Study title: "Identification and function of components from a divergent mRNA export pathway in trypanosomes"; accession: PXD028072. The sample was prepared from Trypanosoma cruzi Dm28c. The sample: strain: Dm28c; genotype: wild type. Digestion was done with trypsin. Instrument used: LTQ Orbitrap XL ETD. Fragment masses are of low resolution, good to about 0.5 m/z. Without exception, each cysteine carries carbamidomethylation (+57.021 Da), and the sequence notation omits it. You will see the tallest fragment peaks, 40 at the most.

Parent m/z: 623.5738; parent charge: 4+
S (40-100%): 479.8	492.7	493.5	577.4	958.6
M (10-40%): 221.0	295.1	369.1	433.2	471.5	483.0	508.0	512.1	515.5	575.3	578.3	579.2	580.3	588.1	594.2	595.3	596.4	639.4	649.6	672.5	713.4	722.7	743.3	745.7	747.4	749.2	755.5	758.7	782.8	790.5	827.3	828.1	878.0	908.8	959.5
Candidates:
  VETGTMKPGDVVTFAPANVTTEVK, 90%
Formula: C109H179N27O37S | Theoretical neutral mass: 2490.2676 Da | Backbone bonds with an ion: 7 of 23 | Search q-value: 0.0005 | Protein match: Elongation factor 1-alpha (Ef-1-alpha) (TCDM_04654, V5DGZ5) | Organism: Trypanosoma cruzi | Observed mass: 2490.266 Da | Order not fixed by the main ion series: V1-K7, P8-V12, T13-F14, P16-A17, T20-K24
Fragment ions:
479.8: y9^2+
577.4: y5
958.6: y9
639.4: y12^2+
649.6: b13-H2O^2+
790.5: y7
959.5: y9 isotope
515.5: y10^2+
908.8: b18^2+
747.4: b7